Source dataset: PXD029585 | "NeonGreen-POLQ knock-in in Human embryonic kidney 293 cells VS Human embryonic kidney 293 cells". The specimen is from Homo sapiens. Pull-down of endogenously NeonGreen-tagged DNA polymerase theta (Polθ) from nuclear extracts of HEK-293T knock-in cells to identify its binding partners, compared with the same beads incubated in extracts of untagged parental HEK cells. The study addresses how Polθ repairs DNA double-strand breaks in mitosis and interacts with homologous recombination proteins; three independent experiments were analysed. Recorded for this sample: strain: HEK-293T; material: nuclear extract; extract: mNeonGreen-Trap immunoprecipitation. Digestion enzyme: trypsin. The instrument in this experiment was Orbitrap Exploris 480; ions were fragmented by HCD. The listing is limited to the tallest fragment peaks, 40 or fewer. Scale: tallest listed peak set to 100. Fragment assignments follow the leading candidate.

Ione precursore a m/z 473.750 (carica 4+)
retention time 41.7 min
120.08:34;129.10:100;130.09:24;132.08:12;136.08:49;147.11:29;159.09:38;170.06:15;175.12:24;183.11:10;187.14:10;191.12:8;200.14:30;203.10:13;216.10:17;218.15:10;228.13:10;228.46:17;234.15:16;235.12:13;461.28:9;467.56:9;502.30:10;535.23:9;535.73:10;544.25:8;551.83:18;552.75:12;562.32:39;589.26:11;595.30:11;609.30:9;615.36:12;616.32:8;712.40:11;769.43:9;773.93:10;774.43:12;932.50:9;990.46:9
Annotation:
ion	m/z
y(1)-H2O	129.10
y(1)-NH3	130.09
y(1)	147.11
y(2)	234.15
y(4)	461.28
b(9)²⁺	552.75
y(5)	562.32
b(10)²⁺	609.30
b(8)	990.46
Putative peptide: KEMTNEEKNIITNLSK
Estimated confidence: 90%
Matched intensity: 35% | Backbone bonds with an ion: 7 of 15 | Organism: Homo sapiens | Measured neutral mass: 1890.971 Da